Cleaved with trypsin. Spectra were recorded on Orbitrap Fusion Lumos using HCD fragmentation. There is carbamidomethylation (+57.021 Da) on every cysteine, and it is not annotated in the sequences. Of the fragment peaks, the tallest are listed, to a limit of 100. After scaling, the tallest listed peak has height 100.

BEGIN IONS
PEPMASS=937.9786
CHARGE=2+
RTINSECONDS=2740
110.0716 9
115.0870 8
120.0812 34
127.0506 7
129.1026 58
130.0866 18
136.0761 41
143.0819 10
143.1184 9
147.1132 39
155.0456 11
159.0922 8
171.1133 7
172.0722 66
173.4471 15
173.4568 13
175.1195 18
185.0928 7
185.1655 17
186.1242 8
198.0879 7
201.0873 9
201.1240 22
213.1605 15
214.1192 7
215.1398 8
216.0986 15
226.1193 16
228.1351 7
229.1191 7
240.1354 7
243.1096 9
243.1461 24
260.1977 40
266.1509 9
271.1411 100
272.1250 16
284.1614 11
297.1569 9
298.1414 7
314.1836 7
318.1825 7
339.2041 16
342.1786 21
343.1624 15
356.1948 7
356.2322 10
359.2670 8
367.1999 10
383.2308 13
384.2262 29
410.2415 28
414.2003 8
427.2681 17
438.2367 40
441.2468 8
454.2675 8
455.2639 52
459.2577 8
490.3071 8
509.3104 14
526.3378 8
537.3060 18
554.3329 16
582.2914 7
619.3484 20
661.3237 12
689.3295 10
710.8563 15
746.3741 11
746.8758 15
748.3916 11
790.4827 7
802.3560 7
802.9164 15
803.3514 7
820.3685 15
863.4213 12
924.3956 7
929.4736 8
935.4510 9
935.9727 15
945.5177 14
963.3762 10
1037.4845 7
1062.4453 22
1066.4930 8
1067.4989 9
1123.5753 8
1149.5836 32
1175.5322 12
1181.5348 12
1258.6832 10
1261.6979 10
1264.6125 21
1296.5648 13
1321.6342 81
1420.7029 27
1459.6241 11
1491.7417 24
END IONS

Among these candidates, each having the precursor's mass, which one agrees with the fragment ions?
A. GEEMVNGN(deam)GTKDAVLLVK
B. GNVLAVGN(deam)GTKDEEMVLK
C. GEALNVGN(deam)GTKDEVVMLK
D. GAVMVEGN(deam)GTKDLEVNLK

GNVLAVGN(deam)GTKDEEMVLK (B). The matched b and y ions number 2 for A, 21 for B, 3 for C and 3 for D.

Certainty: 0.98
Identified fragments: y1 147.1132, y2 260.1977, y3 359.2670, y4 490.3071, y5 619.3484, y6 748.3916, y7 863.4213, y10 1149.5836, y11 1264.6125, y12 1321.6342, y12^2 661.3237, y13 1420.7029, y13^2 710.8563, y14 1491.7417, y14^2 746.3741, y15^2 802.9164, b2 172.0722, b3 271.1411, b4 384.2262, b5 455.2639, b6 554.3329, y1-18 129.1026, y1-17 130.0866, b2-17 155.0456, b4-17 367.1999, b5-17 438.2367, b6-17 537.3060, a3 243.1461, a4 356.2322, a5 427.2681, a6 526.3378, parent-17^2 929.4736, AV-28 internal 143.1184, AV internal 171.1133, VL-28 internal 185.1655, NV-28 internal 186.1242, VL internal 213.1605, NV internal 214.1192, AVG internal 228.1351, VGN(deam) internal 272.1250, AVGN(deam) internal 343.1624, y14^2+i 746.8758